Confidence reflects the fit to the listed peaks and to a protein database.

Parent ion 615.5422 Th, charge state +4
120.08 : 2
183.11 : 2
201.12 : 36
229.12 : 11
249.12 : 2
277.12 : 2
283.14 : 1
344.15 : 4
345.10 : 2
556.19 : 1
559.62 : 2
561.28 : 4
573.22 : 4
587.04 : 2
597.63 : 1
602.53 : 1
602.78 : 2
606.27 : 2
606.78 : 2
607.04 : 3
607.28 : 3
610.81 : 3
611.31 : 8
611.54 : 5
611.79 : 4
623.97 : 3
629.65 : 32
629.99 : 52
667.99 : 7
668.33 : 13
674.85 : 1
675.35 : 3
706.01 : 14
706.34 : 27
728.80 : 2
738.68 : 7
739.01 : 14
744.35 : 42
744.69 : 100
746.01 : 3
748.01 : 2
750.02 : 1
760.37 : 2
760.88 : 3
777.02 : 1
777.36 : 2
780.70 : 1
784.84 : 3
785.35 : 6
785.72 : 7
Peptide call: DLDNDPNRGNQVERPQMTFGR (prob. 90%)
Modified residues: none
Elemental formula: C100H159N35O36S
Monoisotopic mass: 2458.1408 Da
Bonds covered: 8 of 20
Organism: Homo sapiens
Precursor neutral mass: 2458.140 Da
Fragment assignments: y19 3+ isotope (744.69), y16 3+ isotope (629.99), y19 3+ (744.35), a2 (201.12), y16 3+ (629.65), y18 3+ isotope (706.34), y18 3+ (706.01), y17 3+ isotope (668.33), b2 (229.12), y17 3+ (667.99), y9 2+ (561.28), b3 (344.15), b5 (573.22), y10 2+ (610.81), y13 2+ isotope (760.88), immonium F (120.08), y13 2+ (760.37), internal DND (345.10), y11 2+ (674.85), b5-NH3 (556.19)

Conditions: Taxonomy: Homo sapiens. Spectra were acquired by HCD fragmentation.